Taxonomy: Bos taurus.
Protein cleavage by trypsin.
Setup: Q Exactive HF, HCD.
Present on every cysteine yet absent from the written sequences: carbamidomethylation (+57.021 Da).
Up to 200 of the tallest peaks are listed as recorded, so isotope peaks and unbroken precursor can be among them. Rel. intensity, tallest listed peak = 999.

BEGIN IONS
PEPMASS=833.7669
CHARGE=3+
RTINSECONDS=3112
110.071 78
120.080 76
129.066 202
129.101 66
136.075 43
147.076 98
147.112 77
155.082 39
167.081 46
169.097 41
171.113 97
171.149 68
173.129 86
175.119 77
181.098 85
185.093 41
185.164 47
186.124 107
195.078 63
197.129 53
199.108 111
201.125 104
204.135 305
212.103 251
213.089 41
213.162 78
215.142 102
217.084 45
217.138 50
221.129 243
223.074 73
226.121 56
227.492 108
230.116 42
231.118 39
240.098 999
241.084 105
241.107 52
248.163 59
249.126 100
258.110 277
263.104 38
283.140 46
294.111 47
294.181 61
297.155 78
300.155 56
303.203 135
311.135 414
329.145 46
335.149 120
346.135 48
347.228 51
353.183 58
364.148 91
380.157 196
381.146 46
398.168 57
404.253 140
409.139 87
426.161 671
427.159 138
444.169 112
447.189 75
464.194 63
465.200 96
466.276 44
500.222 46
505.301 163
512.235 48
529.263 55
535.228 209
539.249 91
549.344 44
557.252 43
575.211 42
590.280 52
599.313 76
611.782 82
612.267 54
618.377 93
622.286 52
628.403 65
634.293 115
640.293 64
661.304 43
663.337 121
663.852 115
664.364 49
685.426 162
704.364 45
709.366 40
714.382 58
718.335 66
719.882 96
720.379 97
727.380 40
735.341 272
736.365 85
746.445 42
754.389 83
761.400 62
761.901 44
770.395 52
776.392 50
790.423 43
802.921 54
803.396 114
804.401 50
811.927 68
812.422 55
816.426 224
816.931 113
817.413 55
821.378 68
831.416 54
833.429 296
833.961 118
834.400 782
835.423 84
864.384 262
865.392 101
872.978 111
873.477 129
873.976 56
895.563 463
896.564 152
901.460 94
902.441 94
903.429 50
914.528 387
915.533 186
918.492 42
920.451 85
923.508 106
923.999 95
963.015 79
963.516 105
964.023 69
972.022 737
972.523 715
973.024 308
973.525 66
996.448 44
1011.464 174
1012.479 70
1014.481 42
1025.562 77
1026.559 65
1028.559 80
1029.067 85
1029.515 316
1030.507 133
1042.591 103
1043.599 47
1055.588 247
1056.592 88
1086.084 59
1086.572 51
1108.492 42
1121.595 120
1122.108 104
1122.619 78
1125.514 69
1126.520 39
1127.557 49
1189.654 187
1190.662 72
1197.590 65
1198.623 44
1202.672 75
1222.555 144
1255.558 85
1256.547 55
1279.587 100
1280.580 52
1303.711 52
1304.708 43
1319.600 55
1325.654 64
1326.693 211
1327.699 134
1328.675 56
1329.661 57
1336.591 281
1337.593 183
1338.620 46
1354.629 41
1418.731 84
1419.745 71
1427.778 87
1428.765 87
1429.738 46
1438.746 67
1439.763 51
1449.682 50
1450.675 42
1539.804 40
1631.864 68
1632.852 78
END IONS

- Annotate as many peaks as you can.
  147.112 = y1+ | 204.135 = y2+ | 303.203 = y3+ | 404.253 = y4+ | 505.301 = y5+ | 618.377 = y6+ | 746.445 = y7+ | 914.528 = y9+ | 1042.591 = y10+ | 1189.654 = y11+ | 1326.693 = y12+ | 663.852 = y12++ | 1427.778 = y13+ | 714.382 = y13++ | 1631.864 = y15+ | 816.426 = y15++ | 872.978 = y16++ | 923.508 = y17++ | 972.022 = y18++ | 1028.559 = y19++ | 1086.084 = y20++ | 1121.595 = y21++ | 258.110 = b2+ | 329.145 = b3+ | 444.169 = b4+ | 557.252 = b5+ | 129.101 = y1-H2O+ | 186.124 = y2-H2O+ | 1025.562 = y10-NH3+ | 963.015 = y18-H2O++ | 963.516 = y18-NH3++ | 240.098 = b2-H2O+ | 241.084 = b2-NH3+ | 311.135 = b3-H2O+ | 426.161 = b4-H2O+ | 539.249 = b5-H2O+ | 230.116 = a2+ | 529.263 = a5+ | 169.097 = internal PA | 171.113 = internal LG | 173.129 = internal TV-CO | 181.098 = internal PT-H2O | 199.108 = internal PT | 201.125 = internal TV | 221.129 = internal FT-CO | 249.126 = internal FT | 297.155 = internal QPA | 300.155 = internal ADL | 110.071 = imm(H) | 120.080 = imm(F) | 816.931 = y15++ M+1 | 873.477 = y16++ M+1 | 873.976 = y16++ M+2 | 915.533 = y9+ M+1 | 964.023 = y18-NH3++ M+1 | 972.523 = y18++ M+1 | 973.024 = y18++ M+2 | 973.525 = y18++ M+3 | 1026.559 = y10-NH3+ M+1 | 1029.067 = y19++ M+1 | 1043.599 = y10+ M+1 | 1190.662 = y11+ M+1 | 1327.699 = y12+ M+1

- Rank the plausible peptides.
  EQADLPTLGFTHFQPAQLTTVGK
Confidence: confident

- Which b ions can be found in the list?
  b2, b3, b4 and b5.

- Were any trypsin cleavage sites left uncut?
  There are none.

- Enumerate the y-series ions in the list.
  y1, y2, y3, y4, y5, y6, y7, y9, y10, y11, y12, y13, y15, y16, y17, y18, y19, y20 and y21.